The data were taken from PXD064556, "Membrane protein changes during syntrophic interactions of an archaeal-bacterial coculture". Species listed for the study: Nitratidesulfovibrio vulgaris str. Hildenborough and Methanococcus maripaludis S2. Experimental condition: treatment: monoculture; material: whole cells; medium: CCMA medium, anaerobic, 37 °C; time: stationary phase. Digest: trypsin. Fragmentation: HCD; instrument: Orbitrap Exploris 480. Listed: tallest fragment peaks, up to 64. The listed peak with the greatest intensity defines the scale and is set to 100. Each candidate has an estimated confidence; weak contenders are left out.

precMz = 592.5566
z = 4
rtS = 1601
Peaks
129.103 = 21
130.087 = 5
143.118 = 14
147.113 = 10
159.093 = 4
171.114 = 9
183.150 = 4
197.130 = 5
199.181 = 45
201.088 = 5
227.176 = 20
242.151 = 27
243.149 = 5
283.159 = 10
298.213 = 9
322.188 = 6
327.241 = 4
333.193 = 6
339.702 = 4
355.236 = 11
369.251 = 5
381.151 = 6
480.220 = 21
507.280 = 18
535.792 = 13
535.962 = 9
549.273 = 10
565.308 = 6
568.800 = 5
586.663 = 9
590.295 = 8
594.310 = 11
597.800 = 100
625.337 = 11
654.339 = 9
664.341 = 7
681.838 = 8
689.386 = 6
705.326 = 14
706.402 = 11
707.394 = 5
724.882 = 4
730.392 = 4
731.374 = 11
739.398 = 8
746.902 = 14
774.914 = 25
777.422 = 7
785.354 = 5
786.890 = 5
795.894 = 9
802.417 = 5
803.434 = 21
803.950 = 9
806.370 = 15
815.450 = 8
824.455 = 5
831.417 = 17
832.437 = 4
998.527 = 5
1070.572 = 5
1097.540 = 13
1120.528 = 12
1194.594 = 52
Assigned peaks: y(1) (147.113), y(2) (333.193), y(4) (590.295), y(5) (705.326), y(6) (806.370), y(9) (1120.528), y(11)^2 (681.838), y(12)^2 (731.374), y(13)^2 (795.894), y(14)^2 (831.417), b(4) (381.151), b(5) (480.220), b(8) (777.422), b(14)^2 (724.882), y(1)-18 (129.103), y(1)-17 (130.087), y(13)-18^2 (786.890), immonium W (159.093)
Top hit: AGHDVILAEVNKSNLTDEQWK 99%
Modified residues: none
Chemical formula: C103H163N29O35
Calculated mass: 2366.1866 Da
Mass error: +4.5 ppm
Share of listed intensity explained: 23%
Cleavages seen: 13 of 20
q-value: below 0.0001
Protein's organism: Methanococcus maripaludis
Neutral mass: 2366.197 Da
Residues the ladder does not order: A1-D4, N11-K12, S13-N14, E18-Q19
Another precursor seems to contribute: IIAAVIPPSKGNYEFR (3+, m/z 592.34): b(2) (227.176), b(3) (298.213), y(2) (322.188), b(4) (369.251), y(6) (785.354), y(9) (1097.540), y(10) (1194.594)